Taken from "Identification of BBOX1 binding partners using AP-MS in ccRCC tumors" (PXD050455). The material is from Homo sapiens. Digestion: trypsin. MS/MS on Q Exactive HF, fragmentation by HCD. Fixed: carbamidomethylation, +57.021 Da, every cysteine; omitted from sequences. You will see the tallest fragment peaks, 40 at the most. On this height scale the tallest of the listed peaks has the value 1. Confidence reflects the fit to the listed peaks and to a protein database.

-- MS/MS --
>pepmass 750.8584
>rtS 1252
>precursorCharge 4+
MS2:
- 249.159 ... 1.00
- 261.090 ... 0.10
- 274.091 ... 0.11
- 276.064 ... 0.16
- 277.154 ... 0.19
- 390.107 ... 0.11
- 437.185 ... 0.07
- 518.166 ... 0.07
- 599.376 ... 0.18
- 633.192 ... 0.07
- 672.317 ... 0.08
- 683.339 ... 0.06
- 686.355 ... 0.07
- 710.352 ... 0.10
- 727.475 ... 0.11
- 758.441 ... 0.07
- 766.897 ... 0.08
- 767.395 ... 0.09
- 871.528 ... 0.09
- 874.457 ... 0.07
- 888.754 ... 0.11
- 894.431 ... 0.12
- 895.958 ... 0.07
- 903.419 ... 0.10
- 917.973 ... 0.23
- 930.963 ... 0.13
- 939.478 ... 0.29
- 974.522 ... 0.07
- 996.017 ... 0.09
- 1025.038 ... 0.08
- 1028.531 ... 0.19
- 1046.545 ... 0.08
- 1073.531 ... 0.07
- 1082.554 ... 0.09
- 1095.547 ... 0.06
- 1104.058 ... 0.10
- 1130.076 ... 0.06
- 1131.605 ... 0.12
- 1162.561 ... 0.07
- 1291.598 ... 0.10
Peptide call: YICDNQDTISSK[+43.0058]LKECCDKPLLEK
Reliability: likely
Explained peaks: 249.159: a2 | 276.064: int. CD | 277.154: b2 | 390.107: int. CDN | 437.185: b3 | 518.166: int. CDNQ | 599.376: y5 | 710.352: y11^2+ | 727.475: y6 | 766.897: y12^2+ | 767.395: y12^2+ isotope | 895.958: y14^2+ | 930.963: y15-NH3^2+ | 939.478: y15^2+ | 996.017: y16^2+ | 1046.545: y17^2+ | 1095.547: y18-NH3^2+ | 1104.058: y18^2+ | 1162.561: y9 | 1291.598: y10